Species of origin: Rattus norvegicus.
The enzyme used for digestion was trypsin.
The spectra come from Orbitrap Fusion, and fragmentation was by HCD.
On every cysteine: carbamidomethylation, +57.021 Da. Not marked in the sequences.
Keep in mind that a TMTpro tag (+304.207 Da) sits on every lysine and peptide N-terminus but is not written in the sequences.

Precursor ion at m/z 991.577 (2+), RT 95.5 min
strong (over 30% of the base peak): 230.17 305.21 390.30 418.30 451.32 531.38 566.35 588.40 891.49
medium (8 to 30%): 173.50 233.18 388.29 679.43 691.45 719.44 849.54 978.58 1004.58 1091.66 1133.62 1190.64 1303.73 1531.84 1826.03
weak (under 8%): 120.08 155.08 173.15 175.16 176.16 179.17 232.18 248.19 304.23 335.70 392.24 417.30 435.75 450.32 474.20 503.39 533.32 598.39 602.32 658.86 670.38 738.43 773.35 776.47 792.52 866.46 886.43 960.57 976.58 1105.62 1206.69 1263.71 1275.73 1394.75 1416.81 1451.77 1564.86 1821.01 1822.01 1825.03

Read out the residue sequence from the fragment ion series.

Converting the precursor at m/z 991.577 (2+) to neutral mass gives 1981.139 Da.

y ions read from the C-terminal end; the starting point is water plus a proton (19.018):
y1 451.32: +432.30 = K(+304.21)
y2 566.35: +115.03 = D
y3 679.43: +113.08 = L/I
y4 792.52: +113.09 = L/I
y5 849.54: +57.02 = G
y6 978.58: +129.04 = E
y7 1091.66: +113.08 = L/I
y8 1206.69: +115.03 = D
y9 1263.71: +57.02 = G
y10 1394.75: +131.04 = M
y11 1451.77: +57.02 = G
y12 1564.86: +113.09 = L/I
MH+ exceeds the last y ion by 417.29, corresponding to L/I with the terminal +304.21

b ladder from the N-terminus, baseline proton = 1.007:
b1 418.30: +417.29 = L/I with the terminal +304.21
b2 531.38: +113.08 = L/I
b3 588.40: +57.02 = G
b4 719.44: +131.04 = M
b5 776.47: +57.03 = G
b6 891.49: +115.02 = D
b7 1004.58: +113.09 = L/I
b8 1133.62: +129.04 = E
b9 1190.64: +57.02 = G
b10 1303.73: +113.09 = L/I
b11 1416.81: +113.08 = L/I
b12 1531.84: +115.03 = D
The whole peptide (MH+ - H2O) lies 432.30 above the last b ion, matching K(+304.21)

Matched to LLGMGDIEGLIDK, 1981.141 Da calc. The masses do not tell L from I, so that choice is not read from the ladders.

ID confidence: 99%
Matched peaks:
| m/z | ion |
|---|---|
| 418.30 | b1 |
| 451.32 | y1 |
| 891.49 | b6 |
| 305.21 | cleaved tag |
| 531.38 | b2 |
| 390.30 | a1 |
| 566.35 | y2 |
| 588.40 | b3 |
| 849.54 | y5 |
| 679.43 | y3 |
| 719.44 | b4 |
| 1133.62 | b8 |
| 1190.64 | b9 |
| 1303.73 | b10 |
| 1004.58 | b7 |
| 978.58 | y6 |
| 1091.66 | y7 |
| 1531.84 | b12 |
| 691.45 | a4 |
| 792.52 | y4 |
| 776.47 | b5 |
| 1451.77 | y11 |
| 1263.71 | y9 |
| 1416.81 | b11 |
| 1564.86 | y12 |
| 503.39 | a2 |
| 1275.73 | a10 |
| 976.58 | a7 |
| 960.57 | y6-H2O |
| 1394.75 | y10 |
| 1206.69 | y8 |
| 1105.62 | a8 |